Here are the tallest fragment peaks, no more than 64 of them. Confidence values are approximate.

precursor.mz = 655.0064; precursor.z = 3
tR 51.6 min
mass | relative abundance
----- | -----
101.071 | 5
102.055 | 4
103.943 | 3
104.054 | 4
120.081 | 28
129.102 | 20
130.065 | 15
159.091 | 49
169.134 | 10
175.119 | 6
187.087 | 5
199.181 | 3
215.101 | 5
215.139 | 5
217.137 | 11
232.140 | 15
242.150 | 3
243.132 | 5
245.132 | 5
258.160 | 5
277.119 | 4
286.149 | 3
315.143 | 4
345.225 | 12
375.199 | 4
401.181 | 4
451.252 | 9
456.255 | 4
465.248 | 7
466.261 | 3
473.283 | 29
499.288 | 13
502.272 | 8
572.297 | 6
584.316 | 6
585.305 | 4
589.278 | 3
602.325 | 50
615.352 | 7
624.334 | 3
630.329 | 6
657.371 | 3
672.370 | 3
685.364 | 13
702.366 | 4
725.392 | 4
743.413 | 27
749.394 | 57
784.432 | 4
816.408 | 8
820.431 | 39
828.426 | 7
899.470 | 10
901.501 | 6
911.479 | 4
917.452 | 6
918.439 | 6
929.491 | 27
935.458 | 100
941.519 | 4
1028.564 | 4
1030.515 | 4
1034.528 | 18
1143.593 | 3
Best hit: LMKEIGAWVDAFEQLGR
Estimated probability: 0.99
Competing matches: none
Monoisotopic mass: 1962.0033 Da
Precursor error: -3.0 ppm
Matched intensity: 78%
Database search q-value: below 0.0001
Protein match: Hyalurononglucosaminidase (Amuc_0052, B2ULA9)
Protein's organism: Akkermansia muciniphila
Measured neutral mass: 1961.997 Da
Order taken from the database: L1-M2, K3-E4
Matched peaks: Imm-Q = 101.071, Imm-E = 102.055, Imm-M = 104.054, Imm-F = 120.081, Imm-W = 159.091, y_1 = 175.119, VD internal = 215.101, EI-CO internal = 215.139, a_2 = 217.137, y_2 = 232.140, QL internal = 242.150, EI internal = 243.132, b_2 = 245.132, FE internal = 277.119, GAW internal = 315.143, y_3 = 345.225, y_6^2+ = 375.199, WVD internal = 401.181, y_4-NH3 = 456.255, b_8^2+ = 465.248, y_4 = 473.283, b_4 = 502.272, b_10^2+ = 572.297, y_5-H2O = 584.316, y_5-NH3 = 585.305, y_5 = 602.325, b_5 = 615.352, b_6 = 672.370, b_7 = 743.413, y_6 = 749.394, y_7 = 820.431, a_8 = 901.501, b_8-H2O = 911.479, y_8-H2O = 917.452, y_8-NH3 = 918.439, b_8 = 929.491, y_8 = 935.458, b_9 = 1028.564, y_9 = 1034.528, b_10 = 1143.593

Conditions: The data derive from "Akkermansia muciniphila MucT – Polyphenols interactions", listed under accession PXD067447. The analysed material came from Akkermansia muciniphila ATCC BAA-835. The sample: strain: MucT (ATCC BAA-835); material: cells; medium: basal medium; treatment: vehicle control; time: 21 h. Proteolytic enzyme: trypsin. For these measurements the instrument was Orbitrap Exploris 480 and fragmentation was done by HCD.